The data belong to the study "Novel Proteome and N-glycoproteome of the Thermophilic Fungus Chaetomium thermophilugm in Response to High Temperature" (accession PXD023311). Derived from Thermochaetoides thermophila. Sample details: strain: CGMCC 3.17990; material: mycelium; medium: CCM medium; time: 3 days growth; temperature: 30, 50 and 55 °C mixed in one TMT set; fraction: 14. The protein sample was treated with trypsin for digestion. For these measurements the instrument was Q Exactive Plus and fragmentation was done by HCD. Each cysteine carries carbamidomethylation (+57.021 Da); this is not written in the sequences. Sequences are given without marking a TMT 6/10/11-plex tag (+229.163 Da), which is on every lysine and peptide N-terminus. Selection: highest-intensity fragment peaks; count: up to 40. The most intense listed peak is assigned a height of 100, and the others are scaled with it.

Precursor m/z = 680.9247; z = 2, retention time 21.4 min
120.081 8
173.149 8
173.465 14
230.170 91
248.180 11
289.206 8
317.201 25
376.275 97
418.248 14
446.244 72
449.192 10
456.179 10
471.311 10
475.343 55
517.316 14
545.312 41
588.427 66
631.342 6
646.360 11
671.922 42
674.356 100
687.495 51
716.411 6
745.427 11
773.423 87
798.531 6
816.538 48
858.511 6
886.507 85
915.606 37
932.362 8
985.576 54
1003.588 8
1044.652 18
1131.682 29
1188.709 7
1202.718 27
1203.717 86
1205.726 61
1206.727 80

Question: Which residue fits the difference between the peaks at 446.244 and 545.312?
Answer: A residue mass of 99.068, that of valine (V), matches the observed gap of 99.068.

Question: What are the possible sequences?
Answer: SEVEVLVK
P(correct): 99%

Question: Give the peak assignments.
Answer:
* 376.275 = y1
* 475.343 = y2
* 588.427 = y3
* 687.495 = y4
* 816.538 = y5
* 915.606 = y6
* 1044.652 = y7
* 317.201 = b1
* 446.244 = b2
* 545.312 = b3
* 674.356 = b4
* 773.423 = b5
* 886.507 = b6
* 985.576 = b7
* 798.531 = y5-18
* 289.206 = a1
* 418.248 = a2
* 517.316 = a3
* 646.360 = a4
* 745.427 = a5
* 858.511 = a6
* 671.922 = prec-18^2
* 230.170 = intact tag

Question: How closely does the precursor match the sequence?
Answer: Calculated m/z: 680.9262; error: -2.3 ppm.